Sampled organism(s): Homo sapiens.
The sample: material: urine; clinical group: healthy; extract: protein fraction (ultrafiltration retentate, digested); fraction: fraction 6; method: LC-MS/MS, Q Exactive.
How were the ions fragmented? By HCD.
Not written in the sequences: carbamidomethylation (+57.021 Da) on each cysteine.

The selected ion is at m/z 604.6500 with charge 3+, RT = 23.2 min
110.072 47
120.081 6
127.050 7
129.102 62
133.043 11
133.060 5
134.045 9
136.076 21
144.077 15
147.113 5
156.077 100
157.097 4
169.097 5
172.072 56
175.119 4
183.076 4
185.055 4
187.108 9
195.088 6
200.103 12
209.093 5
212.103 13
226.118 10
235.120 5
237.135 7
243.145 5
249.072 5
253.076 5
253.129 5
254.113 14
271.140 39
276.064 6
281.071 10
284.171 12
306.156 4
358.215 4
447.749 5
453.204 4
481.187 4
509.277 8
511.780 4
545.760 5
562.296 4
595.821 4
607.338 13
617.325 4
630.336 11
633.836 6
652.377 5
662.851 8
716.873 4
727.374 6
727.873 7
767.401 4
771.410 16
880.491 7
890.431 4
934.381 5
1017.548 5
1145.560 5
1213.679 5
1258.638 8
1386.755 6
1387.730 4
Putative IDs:
1. NGVAQEPVHLDSPAIKH (prob. 0.99)
Modifications: none; Calculated monoisotopic mass: 1810.9326 Da; Backbone bonds with an ion: 9 of 16; Organism: Homo sapiens
Matched peaks: 110.072 (imm H), 129.102 (int. GV-CO), 144.077 (a2), 156.077 (y1), 157.097 (int. GV), 169.097 (int. PA), 172.072 (b2), 200.103 (int. AQ), 237.135 (int. VH), 243.145 (a3), 253.129 (b3-H2O), 254.113 (b3-NH3), 271.140 (b3), 284.171 (y2), 453.204 (b5-NH3), 509.277 (y9 2+), 562.296 (int. PVHLD), 607.338 (y11 2+), 652.377 (y6), 662.851 (y12-H2O 2+), 727.374 (y13-NH3 2+), 727.873 (y13-NH3 2+ isotope), 767.401 (y7), 771.410 (y14 2+), 880.491 (y8), 1017.548 (y9), 1213.679 (y11)